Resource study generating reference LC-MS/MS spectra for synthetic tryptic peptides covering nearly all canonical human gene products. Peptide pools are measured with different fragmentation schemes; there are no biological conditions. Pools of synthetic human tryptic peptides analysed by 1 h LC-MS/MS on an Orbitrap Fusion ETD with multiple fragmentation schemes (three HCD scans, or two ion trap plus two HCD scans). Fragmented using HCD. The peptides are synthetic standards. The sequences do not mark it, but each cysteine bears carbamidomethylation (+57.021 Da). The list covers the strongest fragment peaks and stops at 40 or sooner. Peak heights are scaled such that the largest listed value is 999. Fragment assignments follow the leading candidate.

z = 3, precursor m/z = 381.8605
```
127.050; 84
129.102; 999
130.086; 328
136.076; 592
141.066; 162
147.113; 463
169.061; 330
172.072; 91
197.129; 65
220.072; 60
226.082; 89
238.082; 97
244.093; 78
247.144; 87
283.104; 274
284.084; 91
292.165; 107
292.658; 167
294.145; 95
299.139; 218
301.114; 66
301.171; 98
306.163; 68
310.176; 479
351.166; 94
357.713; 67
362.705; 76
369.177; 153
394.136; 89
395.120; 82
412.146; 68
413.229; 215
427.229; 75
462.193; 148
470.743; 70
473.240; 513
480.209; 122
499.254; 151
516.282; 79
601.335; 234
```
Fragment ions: 129.102 y_1-H2O, 130.086 y_1-NH3, 136.076 imm(Y), 147.113 y_1, 169.061 b_2-H2O, 172.072 internal GN, 226.082 internal NE-H2O, 244.093 internal NE, 283.104 b_3-H2O, 292.165 y_2-H2O, 292.658 y_4-NH3++, 301.114 b_3, 301.171 y_4++, 310.176 y_2, 357.713 y_5++, 412.146 b_4-H2O, 413.229 y_6-H2O++, 470.743 y_7-NH3++, 473.240 y_3, 499.254 y_8-NH3++, 601.335 y_4
Possible identities: {"EGNEIKYYK": 0.99}
Molecular formula: C52H78N12O17 | Calculated monoisotopic mass: 1142.5608 Da | Intensity explained: 74% | Order not shown by the fragments: E1-N3